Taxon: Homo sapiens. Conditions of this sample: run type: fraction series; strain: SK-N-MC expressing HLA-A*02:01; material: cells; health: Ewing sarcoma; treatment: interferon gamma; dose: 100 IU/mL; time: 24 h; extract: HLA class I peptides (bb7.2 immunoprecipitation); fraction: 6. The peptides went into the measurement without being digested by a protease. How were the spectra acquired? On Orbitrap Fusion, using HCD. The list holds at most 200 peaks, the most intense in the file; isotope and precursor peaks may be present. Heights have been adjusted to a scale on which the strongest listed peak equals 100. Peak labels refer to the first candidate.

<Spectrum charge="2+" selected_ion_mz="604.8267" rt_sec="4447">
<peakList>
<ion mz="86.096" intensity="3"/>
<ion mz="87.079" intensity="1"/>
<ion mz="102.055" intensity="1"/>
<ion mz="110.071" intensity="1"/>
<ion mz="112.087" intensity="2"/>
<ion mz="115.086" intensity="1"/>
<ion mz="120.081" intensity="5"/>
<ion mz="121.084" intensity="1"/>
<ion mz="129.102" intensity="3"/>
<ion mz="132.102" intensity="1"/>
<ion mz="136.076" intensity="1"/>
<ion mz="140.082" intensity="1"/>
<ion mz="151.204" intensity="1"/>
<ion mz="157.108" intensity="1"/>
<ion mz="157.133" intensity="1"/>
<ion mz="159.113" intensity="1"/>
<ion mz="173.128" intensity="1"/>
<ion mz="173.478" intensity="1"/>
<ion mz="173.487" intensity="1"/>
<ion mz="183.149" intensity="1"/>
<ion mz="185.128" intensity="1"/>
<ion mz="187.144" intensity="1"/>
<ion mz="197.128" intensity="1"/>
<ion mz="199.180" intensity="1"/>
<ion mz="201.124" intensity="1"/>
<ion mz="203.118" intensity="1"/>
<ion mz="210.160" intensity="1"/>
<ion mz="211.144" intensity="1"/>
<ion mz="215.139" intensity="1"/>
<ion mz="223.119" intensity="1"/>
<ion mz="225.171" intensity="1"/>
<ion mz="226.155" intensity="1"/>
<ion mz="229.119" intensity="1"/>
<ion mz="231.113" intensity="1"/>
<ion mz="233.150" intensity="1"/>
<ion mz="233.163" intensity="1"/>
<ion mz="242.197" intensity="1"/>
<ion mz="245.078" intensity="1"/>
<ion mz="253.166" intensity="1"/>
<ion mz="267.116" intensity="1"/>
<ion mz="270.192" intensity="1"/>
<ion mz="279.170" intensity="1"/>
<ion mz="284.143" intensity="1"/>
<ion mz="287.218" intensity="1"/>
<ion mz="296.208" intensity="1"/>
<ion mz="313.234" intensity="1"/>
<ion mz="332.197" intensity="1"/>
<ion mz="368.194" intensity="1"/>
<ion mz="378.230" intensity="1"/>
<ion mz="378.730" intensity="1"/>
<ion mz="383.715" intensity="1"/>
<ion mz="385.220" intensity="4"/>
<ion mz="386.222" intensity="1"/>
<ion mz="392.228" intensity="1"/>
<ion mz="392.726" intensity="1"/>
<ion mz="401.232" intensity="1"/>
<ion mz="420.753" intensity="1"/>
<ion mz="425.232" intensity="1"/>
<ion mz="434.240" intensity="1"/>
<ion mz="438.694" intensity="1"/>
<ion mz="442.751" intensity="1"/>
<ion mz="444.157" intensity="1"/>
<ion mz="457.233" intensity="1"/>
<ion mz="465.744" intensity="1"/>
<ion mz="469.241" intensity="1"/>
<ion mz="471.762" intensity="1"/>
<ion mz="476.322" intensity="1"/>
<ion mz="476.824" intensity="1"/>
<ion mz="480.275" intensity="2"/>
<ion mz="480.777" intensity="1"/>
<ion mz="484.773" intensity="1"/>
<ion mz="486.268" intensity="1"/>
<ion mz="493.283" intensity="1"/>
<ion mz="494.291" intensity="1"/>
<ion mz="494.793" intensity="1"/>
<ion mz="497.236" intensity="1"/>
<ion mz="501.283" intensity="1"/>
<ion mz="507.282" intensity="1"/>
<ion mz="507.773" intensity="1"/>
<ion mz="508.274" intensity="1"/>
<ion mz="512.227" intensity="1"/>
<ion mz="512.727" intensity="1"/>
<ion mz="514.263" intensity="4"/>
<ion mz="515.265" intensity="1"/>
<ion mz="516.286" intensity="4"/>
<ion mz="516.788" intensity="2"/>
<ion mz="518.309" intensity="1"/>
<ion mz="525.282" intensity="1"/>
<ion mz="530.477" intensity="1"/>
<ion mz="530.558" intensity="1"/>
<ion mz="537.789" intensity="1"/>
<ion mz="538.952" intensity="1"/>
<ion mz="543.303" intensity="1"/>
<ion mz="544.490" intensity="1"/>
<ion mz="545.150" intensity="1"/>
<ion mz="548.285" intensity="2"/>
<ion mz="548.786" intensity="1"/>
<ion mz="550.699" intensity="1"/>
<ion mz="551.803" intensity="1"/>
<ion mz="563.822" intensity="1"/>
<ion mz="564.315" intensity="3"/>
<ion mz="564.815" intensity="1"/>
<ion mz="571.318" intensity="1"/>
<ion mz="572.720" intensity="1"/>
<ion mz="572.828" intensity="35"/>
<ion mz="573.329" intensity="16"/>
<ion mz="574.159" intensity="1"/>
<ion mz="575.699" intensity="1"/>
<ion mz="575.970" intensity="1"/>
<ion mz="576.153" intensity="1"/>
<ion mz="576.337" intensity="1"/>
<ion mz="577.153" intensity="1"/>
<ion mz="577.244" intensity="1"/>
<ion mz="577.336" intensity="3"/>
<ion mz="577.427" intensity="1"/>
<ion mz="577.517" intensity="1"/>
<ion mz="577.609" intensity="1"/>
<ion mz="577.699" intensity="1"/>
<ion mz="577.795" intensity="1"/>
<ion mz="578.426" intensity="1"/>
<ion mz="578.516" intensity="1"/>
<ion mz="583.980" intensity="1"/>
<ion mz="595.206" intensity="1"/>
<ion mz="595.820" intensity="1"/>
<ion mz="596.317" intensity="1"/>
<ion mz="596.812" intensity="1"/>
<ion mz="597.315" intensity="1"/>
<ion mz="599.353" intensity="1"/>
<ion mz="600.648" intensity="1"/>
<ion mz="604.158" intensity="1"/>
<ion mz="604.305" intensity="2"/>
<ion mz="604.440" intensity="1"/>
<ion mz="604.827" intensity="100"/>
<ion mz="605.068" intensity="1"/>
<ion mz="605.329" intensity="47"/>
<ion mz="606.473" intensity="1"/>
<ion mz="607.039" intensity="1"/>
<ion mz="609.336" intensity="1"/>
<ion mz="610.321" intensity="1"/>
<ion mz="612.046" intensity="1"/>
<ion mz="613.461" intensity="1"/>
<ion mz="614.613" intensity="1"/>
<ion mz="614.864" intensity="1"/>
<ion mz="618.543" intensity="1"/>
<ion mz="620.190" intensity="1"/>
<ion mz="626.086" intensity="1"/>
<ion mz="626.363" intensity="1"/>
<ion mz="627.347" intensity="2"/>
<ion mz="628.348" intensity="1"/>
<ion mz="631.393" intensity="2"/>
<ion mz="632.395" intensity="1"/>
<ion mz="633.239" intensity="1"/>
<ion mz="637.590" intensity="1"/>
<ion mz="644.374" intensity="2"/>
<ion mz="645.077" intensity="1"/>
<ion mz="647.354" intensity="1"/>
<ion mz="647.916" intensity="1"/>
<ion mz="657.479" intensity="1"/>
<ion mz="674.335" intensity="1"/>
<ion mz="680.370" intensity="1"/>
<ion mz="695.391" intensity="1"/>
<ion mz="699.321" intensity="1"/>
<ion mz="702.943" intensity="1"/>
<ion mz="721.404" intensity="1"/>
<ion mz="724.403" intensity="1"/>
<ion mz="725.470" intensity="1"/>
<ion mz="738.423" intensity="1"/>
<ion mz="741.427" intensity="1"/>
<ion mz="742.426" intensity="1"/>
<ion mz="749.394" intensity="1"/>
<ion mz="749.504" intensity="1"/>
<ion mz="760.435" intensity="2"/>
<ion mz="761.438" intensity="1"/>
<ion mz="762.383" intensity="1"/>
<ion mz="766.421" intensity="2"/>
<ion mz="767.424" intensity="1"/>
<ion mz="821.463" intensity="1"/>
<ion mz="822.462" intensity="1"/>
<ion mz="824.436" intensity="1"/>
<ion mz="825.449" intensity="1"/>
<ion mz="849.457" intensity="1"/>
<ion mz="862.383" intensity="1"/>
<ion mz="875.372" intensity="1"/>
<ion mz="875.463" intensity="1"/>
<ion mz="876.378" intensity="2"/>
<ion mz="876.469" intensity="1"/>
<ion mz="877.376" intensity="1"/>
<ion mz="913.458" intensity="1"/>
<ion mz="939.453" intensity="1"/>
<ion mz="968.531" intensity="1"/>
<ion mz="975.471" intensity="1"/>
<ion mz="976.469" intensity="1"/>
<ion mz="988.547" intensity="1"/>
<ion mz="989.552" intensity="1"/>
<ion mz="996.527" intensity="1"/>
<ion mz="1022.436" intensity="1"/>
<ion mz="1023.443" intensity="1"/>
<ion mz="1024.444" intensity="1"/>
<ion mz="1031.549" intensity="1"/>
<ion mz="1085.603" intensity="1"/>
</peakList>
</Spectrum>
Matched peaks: 604.827 p^2 | 605.329 p^2 isotope | 572.828 p-64^2 | 573.329 p-64^2 isotope | 120.081 immonium F | 514.263 b4 | 385.220 b3 | 86.096 immonium L/I | 627.347 b5 | 760.435 y6-64 | 766.421 b6-17 | 112.087 immonium R-17 | 631.393 y5-64 | 875.463 y7-64 | 497.236 b4-17 | 596.317 p-17^2 | 824.436 y6 | 253.166 b2-17 | 392.228 b6^2 | 368.194 b3-17 | 132.102 y1 | 486.268 a4 | 518.309 y4-64 | 599.353 a5 | 279.170 y2 | 988.547 y8-64 | 761.438 y6-64 isotope | 270.192 b2 | 610.321 b5-17 | 595.820 p-18^2 | 989.552 y8-64 isotope | 695.391 y5 | 767.424 b6-17 isotope | 876.469 y7-64 isotope | 632.395 y5-64 isotope | 392.726 b6^2 isotope | 628.348 b5 isotope | 515.265 b4 isotope | 121.084 immonium F isotope | 386.222 b3 isotope | 383.715 b6-17^2 | 913.458 b7-17 | 609.336 b5-18 | 102.055 immonium E | 242.197 a2 | 457.233 b7-17^2 | 939.453 y7 | 465.744 b7^2
Possible identities:
- RLDELRM(+15.99)FL [high, 99%]
Modifications: oxidation on M7 | Molecular formula: C53H89N15O15S | Calculated mass: 1207.6383 Da | Precursor error: +0.4 ppm | Share of listed intensity explained: 72% | Bonds covered: 7 of 8 | From protein: Syndetin (VPS50, Q96JG6) | Position in protein: 456-464 | Organism: Homo sapiens | Measured neutral mass: 1207.639 Da